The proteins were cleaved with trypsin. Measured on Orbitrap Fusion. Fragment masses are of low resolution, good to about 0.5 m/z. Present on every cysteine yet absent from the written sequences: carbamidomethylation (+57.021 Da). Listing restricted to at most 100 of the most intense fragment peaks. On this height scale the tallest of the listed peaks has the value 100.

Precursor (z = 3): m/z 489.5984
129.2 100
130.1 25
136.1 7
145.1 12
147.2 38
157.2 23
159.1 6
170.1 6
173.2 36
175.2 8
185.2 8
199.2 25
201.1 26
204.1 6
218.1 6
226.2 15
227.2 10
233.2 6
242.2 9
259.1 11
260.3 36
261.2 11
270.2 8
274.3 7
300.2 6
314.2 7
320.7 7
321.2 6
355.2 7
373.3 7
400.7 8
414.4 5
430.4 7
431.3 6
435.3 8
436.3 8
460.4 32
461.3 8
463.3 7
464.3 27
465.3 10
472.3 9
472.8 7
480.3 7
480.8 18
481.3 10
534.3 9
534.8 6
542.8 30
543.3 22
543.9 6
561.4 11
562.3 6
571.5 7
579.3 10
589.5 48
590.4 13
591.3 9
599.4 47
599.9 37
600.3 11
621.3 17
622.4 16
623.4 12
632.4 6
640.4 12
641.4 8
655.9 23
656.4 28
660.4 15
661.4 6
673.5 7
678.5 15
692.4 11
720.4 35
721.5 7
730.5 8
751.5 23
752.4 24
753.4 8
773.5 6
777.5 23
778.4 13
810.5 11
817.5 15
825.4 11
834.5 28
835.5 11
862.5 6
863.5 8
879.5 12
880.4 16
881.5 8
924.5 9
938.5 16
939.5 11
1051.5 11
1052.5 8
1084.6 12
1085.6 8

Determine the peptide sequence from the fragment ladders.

Precursor (3+) at m/z 489.5984: neutral mass 1465.773 Da.

Starting from water plus a proton (19.018), the y series reads from the C-terminus:
y1 147.2: +128.2 = K/Q
y2 260.3: +113.1 = L/I
y3 373.3: +113.0 = L/I
y4 430.4: +57.1 = G
y6 673.5: +243.1 = a mass that would fit D + K/Q, or E + N, or G + W, or R + S
y7 810.5: +137.0 = H
y8 924.5: +114.0 = N
y9 1084.6: +160.1 = C(+57.02)
What is left from the last y ion to MH+: 382.2 = residues left unassigned

b series, read from the N-terminus, starting from a proton (1.007):
b ion 157.2: +156.2 = a mass that would fit R, or G + V
b ion 270.2: +113.0 = L/I
b ion 543.3: +273.1 = a mass that would fit C(+57.02) + L/I, or S + W

From b 270.2, y 1084.6 and the neutral mass: 113.0 = L/I

Reading, N- to C-terminus: (156.2 Da)LLCNH(243.1 Da)GLL(K/Q) (unresolved stretches are given as masses). Mass does not tell L from I, so L stands for either.

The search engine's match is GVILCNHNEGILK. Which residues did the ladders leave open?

GV accounts for the 156.2 gap (calc. 156.090).
NE accounts for the 243.1 gap (calc. 243.086).
Total: 1465.771 Da calculated, 1465.773 Da from the precursor.

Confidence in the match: 99%
Explained peaks: 147.2 y1+ | 260.3 y2+ | 373.3 y3+ | 430.4 y4+ | 673.5 y6+ | 810.5 y7+ | 924.5 y8+ | 1084.6 y9+ | 542.8 y9++ | 599.4 y10++ | 655.9 y11++ | 157.2 b2+ | 270.2 b3+ | 543.3 b5+ | 129.2 a2+ or y1-H2O+ | 242.2 a3+ or y2-H2O+ | 1085.6 y9+ 13C